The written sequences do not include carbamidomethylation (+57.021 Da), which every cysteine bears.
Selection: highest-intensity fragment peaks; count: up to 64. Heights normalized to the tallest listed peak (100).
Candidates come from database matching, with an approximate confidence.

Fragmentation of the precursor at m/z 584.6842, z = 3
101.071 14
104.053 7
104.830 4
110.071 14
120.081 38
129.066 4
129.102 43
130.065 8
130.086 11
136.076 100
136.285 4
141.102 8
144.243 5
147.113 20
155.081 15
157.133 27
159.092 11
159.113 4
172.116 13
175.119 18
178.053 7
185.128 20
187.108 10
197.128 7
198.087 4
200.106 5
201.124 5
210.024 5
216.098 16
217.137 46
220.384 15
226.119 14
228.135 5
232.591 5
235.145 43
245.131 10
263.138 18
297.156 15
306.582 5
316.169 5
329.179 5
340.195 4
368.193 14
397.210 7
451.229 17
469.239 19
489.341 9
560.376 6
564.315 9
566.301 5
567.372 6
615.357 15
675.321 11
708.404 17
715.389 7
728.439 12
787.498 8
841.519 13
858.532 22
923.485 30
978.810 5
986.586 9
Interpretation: LAPGAAATIQANLATLKK
Match probability: 90%
Precursor mass error: +0.1 ppm | Intensity explained: 23% | Bond coverage: 7 of 17 | Measured neutral mass: 1751.031 Da | Residues the ladder does not order: L1-A2, P3-I9, N12-L13, T15-K17
Fragment matches:
101.071 14 imm Q
104.053 7 none
104.830 4 none
110.071 14 none
120.081 38 none
129.066 4 none
129.102 43 y1-H2O+
130.065 8 none
130.086 11 y1-NH3+
136.076 100 none
136.285 4 none
141.102 8 none
144.243 5 none
147.113 20 y1+
155.081 15 none
157.133 27 a2+
159.092 11 none
159.113 4 none
172.116 13 none
175.119 18 none
178.053 7 none
185.128 20 b2+
187.108 10 none
197.128 7 none
198.087 4 none
200.106 5 none
201.124 5 none
210.024 5 none
216.098 16 none
217.137 46 none
220.384 15 none
226.119 14 none
228.135 5 none
232.591 5 none
235.145 43 none
245.131 10 none
263.138 18 none
297.156 15 none
306.582 5 none
316.169 5 none
329.179 5 none
340.195 4 none
368.193 14 none
397.210 7 none
451.229 17 none
469.239 19 none
489.341 9 y4+
560.376 6 y5+
564.315 9 none
566.301 5 none
567.372 6 none
615.357 15 none
675.321 11 none
708.404 17 none
715.389 7 none
728.439 12 none
787.498 8 y7+
841.519 13 y8-NH3+
858.532 22 y8+
923.485 30 none
978.810 5 none
986.586 9 y9+

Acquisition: enzyme=trypsin. MS/MS acquired on Orbitrap Fusion. Fragments with a clear isotope pattern were recalculated as singly charged ions.